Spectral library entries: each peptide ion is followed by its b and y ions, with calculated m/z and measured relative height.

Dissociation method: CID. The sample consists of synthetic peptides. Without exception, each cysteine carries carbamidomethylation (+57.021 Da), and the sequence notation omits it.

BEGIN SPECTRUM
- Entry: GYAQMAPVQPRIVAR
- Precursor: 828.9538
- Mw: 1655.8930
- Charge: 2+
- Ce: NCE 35
| m/e | I(rel) | ion |
| --- | --- | --- |
| 1482.789 | 67 | b14+ |
| 1411.751 | 40 | b13+ |
| 1312.683 | 5 | b12+ |
| 1237.720 | 10 | y11+ |
| 1199.599 | 19 | b11+ |
| 1106.679 | 21 | y10+ |
| 1035.642 | 64 | y9+ |
| 946.445 | 10 | b9+ |
| 938.589 | 29 | y8+ |
| 839.521 | 10 | y7+ |
| 818.387 | 5 | b8+ |
| 800.443 | 26 | y14++ |
| 741.898 | 10 | b14++ |
| 719.318 | 100 | b7+ |
| 711.462 | 29 | y6+ |
| 706.379 | 14 | b13++ |
| 683.393 | 24 | y12++ |
| 656.845 | 12 | b12++ |
| 622.265 | 29 | b6+ |
| 619.364 | 21 | y11++ |
| 614.410 | 5 | y5+ |
| 600.303 | 12 | b11++ |
| 553.843 | 33 | y10++ |
| 551.228 | 14 | b5+ |
| 518.325 | 40 | y9++ |
| 469.798 | 2 | y8++ |
| 458.309 | 31 | y4+ |
| 420.188 | 7 | b4+ |
| 345.224 | 12 | y3+ |
| 292.129 | 10 | b3+ |
| 246.156 | 10 | y2+ |
END SPECTRUM

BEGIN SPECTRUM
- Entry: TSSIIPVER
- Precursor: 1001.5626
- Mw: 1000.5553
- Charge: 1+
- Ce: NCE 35
| m/e | I(rel) | ion |
| --- | --- | --- |
| 900.515 | 17 | y8+ |
| 827.451 | 6 | b8+ |
| 813.483 | 32 | y7+ |
| 726.451 | 20 | y6+ |
| 698.408 | 3 | b7+ |
| 613.367 | 23 | y5+ |
| 599.340 | 2 | b6+ |
| 502.287 | 8 | b5+ |
| 500.283 | 100 | y4+ |
| 403.230 | 3 | y3+ |
| 389.203 | 9 | b4+ |
| 304.162 | 3 | y2+ |
END SPECTRUM

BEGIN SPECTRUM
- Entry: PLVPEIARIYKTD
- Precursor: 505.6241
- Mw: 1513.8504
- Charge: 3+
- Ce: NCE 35
| m/e | I(rel) | ion |
| --- | --- | --- |
| 979.557 | 2 | y8+ |
| 866.473 | 3 | y7+ |
| 795.436 | 3 | y6+ |
| 720.429 | 3 | b7+ |
| 709.406 | 18 | y12++ |
| 652.864 | 58 | y11++ |
| 649.392 | 3 | b6+ |
| 603.330 | 100 | y10++ |
| 576.842 | 5 | b10++ |
| 554.803 | 2 | y9++ |
| 536.308 | 2 | b5+ |
| 526.251 | 2 | y4+ |
| 490.282 | 10 | y8++ |
| 438.769 | 9 | b8++ |
| 433.740 | 2 | y7++ |
| 398.222 | 2 | y6++ |
| 310.213 | 14 | b3+ |
| 211.144 | 26 | b2+ |
END SPECTRUM

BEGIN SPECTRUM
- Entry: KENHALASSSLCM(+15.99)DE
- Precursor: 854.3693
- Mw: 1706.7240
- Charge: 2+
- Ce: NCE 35
| m/e | I(rel) | ion |
| --- | --- | --- |
| 1450.594 | 5 | y13+ |
| 1336.551 | 5 | y12+ |
| 1298.616 | 13 | b12+ |
| 1199.492 | 10 | y11+ |
| 1138.585 | 38 | b11+ |
| 1128.455 | 21 | y10+ |
| 1025.501 | 13 | b10+ |
| 1015.371 | 43 | y9+ |
| 944.334 | 41 | y8+ |
| 938.469 | 16 | b9+ |
| 857.302 | 2 | y7+ |
| 790.322 | 15 | y14++ |
| 780.843 | 100 | b14++ |
| 770.270 | 15 | y6+ |
| 764.405 | 76 | b7+ |
| 725.800 | 3 | y13++ |
| 723.329 | 26 | b13++ |
| 693.368 | 57 | b6+ |
| 683.237 | 15 | y5+ |
| 668.779 | 1 | y12++ |
| 649.812 | 6 | b12++ |
| 580.284 | 26 | b5+ |
| 570.153 | 43 | y4+ |
| 569.796 | 1 | b11++ |
| 513.254 | 2 | b10++ |
| 509.247 | 15 | b4+ |
| 410.123 | 14 | y3+ |
| 372.188 | 2 | b3+ |
| 263.087 | 1 | y2+ |
END SPECTRUM